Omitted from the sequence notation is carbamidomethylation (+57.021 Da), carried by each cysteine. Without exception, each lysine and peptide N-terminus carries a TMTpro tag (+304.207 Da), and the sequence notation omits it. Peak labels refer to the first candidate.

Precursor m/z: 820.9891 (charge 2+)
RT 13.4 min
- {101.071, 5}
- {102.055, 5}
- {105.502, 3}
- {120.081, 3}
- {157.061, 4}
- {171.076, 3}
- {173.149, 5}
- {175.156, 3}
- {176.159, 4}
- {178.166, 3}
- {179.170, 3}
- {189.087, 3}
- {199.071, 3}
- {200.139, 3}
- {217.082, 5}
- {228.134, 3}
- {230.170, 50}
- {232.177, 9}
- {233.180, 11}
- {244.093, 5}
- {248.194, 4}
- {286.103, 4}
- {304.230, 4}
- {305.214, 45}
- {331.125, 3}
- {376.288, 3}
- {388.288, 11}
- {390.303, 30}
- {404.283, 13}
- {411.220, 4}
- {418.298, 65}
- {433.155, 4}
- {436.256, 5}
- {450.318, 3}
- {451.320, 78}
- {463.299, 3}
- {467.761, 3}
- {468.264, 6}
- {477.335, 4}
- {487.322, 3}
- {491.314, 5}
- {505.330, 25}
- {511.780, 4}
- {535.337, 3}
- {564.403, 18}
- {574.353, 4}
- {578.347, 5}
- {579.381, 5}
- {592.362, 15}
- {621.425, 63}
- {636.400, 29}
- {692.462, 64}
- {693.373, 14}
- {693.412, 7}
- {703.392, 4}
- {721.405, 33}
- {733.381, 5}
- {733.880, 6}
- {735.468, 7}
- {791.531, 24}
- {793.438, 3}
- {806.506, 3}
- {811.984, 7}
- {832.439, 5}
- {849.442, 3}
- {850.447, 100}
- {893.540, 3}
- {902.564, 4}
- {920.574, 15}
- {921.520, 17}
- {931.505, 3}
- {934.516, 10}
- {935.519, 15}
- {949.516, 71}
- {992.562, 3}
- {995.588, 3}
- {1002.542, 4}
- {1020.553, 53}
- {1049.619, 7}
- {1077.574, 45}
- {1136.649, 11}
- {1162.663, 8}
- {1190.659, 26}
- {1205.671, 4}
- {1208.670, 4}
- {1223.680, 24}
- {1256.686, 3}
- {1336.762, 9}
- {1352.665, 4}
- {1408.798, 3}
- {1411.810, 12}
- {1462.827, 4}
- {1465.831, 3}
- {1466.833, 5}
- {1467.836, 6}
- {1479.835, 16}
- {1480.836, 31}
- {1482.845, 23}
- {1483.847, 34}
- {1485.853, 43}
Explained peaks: b5 at 850.45 | y1 at 451.32 | b6 at 949.52 | b1 at 418.30 | y4 at 692.46 | y3 at 621.43 | b7 at 1020.55 | cleaved tag at 305.21 | b8 at 1077.57 | b4 at 721.41 | a1 at 390.30 | b9 at 1190.66 | b2 at 505.33 | y9 at 1223.68 | y5 at 791.53 | y2 at 564.40 | a6 at 921.52 | y6 at 920.57 | b3 at 592.36 | y8 at 1136.65 | a9 at 1162.66 | a4 at 693.41 | y7 at 1049.62 | precursor-18^2 at 811.98 | imm(E) at 102.06 | b5-18 at 832.44 | internal-SE at 217.08 | b7-18 at 1002.54 | a2 at 477.34 | internal-SSEE at 433.16 | b3-18 at 574.35 | y6-18 at 902.56 | y9-18 at 1205.67 | b4-18 at 703.39 | b6-18 at 931.51 | internal-VAG at 228.13 | a7 at 992.56 | internal-SE-18 at 199.07 | b2-18 at 487.32 | internal-SE-28 at 189.09
Leading candidate: LSSEEVAGLK
Posterior probability: 99%
Other contenders: none in contention
Elemental formula: C60[13C]14H127N13[15N]4O23 | Intensity explained: 64% | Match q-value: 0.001 | Protein match: tRNA (uracil-5-)-methyltransferase homolog A (Trmt2a, Q8BNV1) | Residues: 327-336 | Organism: Mus musculus | Measured neutral mass: 1639.964 Da | Order taken from the database: none

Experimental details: Species of origin: Mus musculus. Conditions of this sample: material: hematopoietic progenitor cells; extract: total proteome; mixed genotypes: Csnk1a1 wild type, heterozygous floxed, haploinsufficient, E98V mutant; fraction: 28. Proteins were proteolysed with trypsin. Note that the data were acquired on Orbitrap Exploris 480 with HCD fragmentation.